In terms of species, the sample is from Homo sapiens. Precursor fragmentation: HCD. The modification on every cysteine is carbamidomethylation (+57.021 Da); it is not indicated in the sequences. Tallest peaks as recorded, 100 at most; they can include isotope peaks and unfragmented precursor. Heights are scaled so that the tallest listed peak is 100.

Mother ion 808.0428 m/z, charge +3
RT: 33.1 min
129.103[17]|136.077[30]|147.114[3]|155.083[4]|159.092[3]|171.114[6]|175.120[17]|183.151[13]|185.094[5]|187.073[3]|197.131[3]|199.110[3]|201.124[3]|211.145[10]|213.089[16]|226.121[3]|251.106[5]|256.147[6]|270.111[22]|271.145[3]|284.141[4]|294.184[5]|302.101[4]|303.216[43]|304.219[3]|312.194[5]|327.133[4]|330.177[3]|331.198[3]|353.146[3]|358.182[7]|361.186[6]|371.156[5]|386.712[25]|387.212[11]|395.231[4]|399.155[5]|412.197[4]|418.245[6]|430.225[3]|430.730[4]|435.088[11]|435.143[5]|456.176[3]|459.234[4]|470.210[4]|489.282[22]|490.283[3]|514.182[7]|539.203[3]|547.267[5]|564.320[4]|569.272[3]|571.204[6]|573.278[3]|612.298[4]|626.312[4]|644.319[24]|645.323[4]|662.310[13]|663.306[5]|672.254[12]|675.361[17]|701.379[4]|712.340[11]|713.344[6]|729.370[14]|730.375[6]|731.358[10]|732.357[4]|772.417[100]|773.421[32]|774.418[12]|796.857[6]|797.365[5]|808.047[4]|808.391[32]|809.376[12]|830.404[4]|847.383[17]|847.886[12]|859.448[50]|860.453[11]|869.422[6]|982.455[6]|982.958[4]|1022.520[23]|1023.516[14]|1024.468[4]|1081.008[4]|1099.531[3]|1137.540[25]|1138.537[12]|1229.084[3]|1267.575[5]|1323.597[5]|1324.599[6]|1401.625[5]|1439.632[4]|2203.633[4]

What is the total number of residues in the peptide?
A total of 22 residues.

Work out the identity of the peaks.
147.114: y1+; 303.216: y2+; 418.245: y3+; 489.282: y4+; 675.361: y5+; 772.417: y6+; 386.712: y6++; 859.448: y7+; 430.225: y7++; 1022.520: y8+; 1137.540: y9+; 569.272: y9++; 1323.597: y11+; 662.310: y11++; 796.857: y14++; 847.383: y15++; 982.455: y18++; 199.110: b2+; 312.194: b3+; 459.234: b4+; 573.278: b5+; 729.370: b7+; 830.404: b8+; 1099.531: b11+; 129.103: y1-H2O+; 294.184: b3-H2O+; 395.231: b4-CH4SO+; 712.340: b7-NH3+; 869.422: b9-H2O+; 1267.575: b13-H2O+; 171.114: a2+; 808.047: precursor+++; 155.083: int GP; 183.151: int PI-CO; 185.094: int SP; 187.073: int GE; 201.124: int VT; 211.145: int PI; 213.089: int PD; 251.106: int YS; 256.147: int PW-CO; 270.111: int GPD; 271.145: int NGV; 284.141: int PW; 302.101: int DGE; 327.133: int GPDG; 358.182: int PIM(+15.99); 399.155: int PDGE; 470.210: int PWAD; 514.182: int PDGED; 626.312: int PWADR; 136.077: immonium Y; 159.092: immonium W; 304.219: y2+ iso1; 387.212: y6++ iso1; 430.730: y7++ iso1; 490.283: y4+ iso1; 713.344: b7-NH3+ iso1; 730.375: b7+ iso1; 773.421: y6+ iso1; 774.418: y6+ iso2; 797.365: y14++ iso1; 847.886: y15++ iso1; 860.453: y7+ iso1; 982.958: y18++ iso1; 1023.516: y8+ iso1; 1138.537: y9+ iso1; 1324.599: y11+ iso1

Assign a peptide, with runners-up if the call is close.
TPIM(+15.99)NGVTGPDGEDYSPWADRK - almost certain

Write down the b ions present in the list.
b2, b3, b4, b5, b7, b8 and b11.

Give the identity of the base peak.
Ion: y6+. m/z: 772.417. Corresponds to the last 6 residues (PWADRK), charge 1+.